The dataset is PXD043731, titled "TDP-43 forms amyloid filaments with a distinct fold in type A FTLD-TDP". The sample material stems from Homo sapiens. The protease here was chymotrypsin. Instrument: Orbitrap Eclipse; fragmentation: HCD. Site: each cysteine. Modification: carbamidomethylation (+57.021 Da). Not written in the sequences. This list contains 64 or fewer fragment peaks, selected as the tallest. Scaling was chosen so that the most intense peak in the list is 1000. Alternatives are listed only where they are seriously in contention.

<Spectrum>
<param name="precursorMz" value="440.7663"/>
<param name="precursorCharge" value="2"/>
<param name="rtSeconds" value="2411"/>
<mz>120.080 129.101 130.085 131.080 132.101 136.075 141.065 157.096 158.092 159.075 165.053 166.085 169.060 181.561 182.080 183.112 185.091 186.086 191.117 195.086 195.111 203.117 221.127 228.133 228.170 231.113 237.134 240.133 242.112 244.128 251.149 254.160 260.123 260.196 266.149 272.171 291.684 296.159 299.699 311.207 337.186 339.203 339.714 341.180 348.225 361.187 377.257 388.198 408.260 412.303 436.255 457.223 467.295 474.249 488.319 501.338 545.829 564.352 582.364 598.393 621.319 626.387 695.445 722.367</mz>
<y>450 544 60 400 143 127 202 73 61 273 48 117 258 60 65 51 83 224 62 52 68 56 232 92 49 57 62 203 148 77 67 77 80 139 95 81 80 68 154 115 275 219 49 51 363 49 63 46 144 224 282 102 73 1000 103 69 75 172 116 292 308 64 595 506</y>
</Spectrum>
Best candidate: ANPPAAVKL [0.99]
Modified residues: none | Explained intensity: 35% | Cleavages seen: 5 of 8 | Protein match: Cytoplasmic dynein 1 heavy chain 1 (DYNC1H1, Q14204) | Protein positions: 3311-3319 | Species: Homo sapiens
Explained peaks:
y7	695.445
y7(2+)	348.225
y6	598.393
int PPAAV	436.255
int PPAA	337.186
b2-NH3	169.060
b2	186.086
int PAAV	339.203
int PAA	240.133
int PPAAVK	564.352
y6(2+)	299.699
y1	132.101
y2	260.196
int PPA	266.149
int PAAVK	467.295
y5	501.338
a2	158.092
y7-NH3(2+)	339.714